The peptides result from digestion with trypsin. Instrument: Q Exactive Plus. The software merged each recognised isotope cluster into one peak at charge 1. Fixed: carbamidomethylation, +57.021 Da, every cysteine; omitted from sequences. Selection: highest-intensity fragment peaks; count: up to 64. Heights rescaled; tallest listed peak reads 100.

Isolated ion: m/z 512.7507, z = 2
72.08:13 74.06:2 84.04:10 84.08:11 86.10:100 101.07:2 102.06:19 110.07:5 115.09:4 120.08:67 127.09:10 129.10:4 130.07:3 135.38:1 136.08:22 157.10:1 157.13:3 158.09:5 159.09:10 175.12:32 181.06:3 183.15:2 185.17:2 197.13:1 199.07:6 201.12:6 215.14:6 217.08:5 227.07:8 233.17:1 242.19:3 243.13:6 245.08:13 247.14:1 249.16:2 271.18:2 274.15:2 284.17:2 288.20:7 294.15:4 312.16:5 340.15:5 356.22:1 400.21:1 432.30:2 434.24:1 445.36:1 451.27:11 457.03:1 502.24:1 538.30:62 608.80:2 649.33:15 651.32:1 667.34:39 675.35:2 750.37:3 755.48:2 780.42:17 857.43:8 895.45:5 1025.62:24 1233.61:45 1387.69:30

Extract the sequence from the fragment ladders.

The precursor sits at m/z 512.7507 with charge 2+, so the neutral mass is 1023.487 Da.

The y-ion series, read from the C-terminus, with a start of 19.018 (water plus a proton):
y1 175.12: +156.10 = R
y2 288.20: +113.08 = L/I
y3 451.27: +163.07 = Y
y4 538.30: +87.03 = S
y5 667.34: +129.04 = E
y6 780.42: +113.08 = L/I
y7 895.45: +115.03 = D
MH+ - last y ion: 129.04 = E

We match the spectrum to EDLESYLR, calculated mass 1023.487 Da. Caveat: nothing in these steps tells L from I.

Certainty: 99%
Fragment ions: imm(E-H2O) at 84.04, imm(L/I) at 86.10, a1 at 102.06, imm(Y) at 136.08, y1-NH3 at 158.09, y1 at 175.12, internal LE-CO at 215.14, a2 at 217.08, b2-H2O at 227.07, internal LE at 243.13, b2 at 245.08, y2-NH3 at 271.18, y2 at 288.20, b3-H2O at 340.15, y3-NH3 at 434.24, y3 at 451.27, y4 at 538.30, y5-H2O at 649.33, y5 at 667.34, y6 at 780.42, y7 at 895.45